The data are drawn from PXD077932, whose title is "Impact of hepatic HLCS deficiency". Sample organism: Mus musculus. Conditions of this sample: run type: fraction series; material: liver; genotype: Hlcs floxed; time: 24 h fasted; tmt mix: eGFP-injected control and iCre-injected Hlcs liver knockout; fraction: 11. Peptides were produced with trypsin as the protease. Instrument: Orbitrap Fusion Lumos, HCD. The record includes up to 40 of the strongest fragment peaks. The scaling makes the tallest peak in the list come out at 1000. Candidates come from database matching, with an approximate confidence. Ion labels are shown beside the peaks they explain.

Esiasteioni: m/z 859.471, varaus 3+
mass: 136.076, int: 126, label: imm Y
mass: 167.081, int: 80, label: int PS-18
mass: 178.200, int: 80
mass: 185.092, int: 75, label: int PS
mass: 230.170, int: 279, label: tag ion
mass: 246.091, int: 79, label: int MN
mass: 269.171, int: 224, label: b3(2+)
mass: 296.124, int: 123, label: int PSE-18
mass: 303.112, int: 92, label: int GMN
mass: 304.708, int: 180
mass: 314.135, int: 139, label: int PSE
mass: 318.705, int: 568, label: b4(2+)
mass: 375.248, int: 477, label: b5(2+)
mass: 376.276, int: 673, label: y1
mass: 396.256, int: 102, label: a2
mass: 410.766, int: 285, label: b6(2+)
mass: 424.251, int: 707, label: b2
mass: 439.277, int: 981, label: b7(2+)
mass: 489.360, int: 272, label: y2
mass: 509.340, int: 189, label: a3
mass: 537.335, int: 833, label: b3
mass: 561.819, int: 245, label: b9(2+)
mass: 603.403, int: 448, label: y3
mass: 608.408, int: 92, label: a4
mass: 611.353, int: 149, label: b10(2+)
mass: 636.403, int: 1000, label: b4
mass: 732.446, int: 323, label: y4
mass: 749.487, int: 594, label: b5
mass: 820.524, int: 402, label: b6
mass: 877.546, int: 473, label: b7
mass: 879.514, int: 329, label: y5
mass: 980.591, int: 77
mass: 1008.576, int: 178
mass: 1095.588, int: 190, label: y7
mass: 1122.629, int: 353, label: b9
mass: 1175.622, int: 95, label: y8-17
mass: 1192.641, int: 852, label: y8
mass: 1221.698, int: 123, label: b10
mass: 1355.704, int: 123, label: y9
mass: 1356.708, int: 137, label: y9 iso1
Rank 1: [+229.1629]-GHIVLAGMNVYPSEFENIK[+229.1629], almost certain, 99%
Intensity explained: 96%
Cleavages seen: 15 of 18
Protein: Protein disulfide-isomerase A5 (Pdia5, Q921X9)
Protein positions: 199-217
Taxon: Mus musculus